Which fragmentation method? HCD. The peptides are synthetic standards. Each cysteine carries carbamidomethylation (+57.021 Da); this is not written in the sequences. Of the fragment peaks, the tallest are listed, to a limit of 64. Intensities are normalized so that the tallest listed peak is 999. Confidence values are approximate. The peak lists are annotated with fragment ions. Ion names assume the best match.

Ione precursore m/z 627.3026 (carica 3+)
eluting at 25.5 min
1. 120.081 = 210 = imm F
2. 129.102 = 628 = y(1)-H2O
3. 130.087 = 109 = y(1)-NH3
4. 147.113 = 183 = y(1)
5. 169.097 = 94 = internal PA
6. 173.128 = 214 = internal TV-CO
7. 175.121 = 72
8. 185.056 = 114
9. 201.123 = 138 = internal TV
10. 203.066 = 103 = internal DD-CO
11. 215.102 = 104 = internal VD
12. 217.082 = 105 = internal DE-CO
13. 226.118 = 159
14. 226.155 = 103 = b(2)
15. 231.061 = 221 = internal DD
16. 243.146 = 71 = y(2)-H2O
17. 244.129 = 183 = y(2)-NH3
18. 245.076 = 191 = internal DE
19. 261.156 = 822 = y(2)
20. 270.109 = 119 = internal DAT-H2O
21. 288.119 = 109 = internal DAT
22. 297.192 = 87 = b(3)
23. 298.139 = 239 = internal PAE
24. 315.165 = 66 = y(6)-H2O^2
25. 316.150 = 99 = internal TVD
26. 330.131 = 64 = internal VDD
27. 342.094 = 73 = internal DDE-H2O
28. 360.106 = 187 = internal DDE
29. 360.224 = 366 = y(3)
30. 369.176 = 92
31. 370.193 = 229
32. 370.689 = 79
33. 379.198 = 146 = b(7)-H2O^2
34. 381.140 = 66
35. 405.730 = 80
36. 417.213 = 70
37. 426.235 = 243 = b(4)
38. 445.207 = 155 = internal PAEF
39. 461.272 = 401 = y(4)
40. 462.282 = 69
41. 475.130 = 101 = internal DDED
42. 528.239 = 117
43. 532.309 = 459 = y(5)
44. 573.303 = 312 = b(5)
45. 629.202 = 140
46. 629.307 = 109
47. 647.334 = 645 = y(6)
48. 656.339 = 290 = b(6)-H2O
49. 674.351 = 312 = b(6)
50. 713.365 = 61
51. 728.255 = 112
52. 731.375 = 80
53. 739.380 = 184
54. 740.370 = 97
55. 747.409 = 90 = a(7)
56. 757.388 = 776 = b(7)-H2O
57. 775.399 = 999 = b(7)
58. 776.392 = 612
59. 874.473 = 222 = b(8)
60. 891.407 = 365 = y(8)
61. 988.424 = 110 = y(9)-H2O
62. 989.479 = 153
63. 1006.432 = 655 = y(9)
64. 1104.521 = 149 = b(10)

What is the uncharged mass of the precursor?
Taking the proton mass 1.00728 off the m/z and then multiplying by 3 gives 1878.886 Da.

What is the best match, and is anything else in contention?
KPAEFTTVDDEDATVNK (prob. 99%)

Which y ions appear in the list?
y1, y2, y3, y4, y5, y6, y8 and y9.

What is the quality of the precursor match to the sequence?
The error is +0.7 ppm, given a calculated m/z of 627.3022.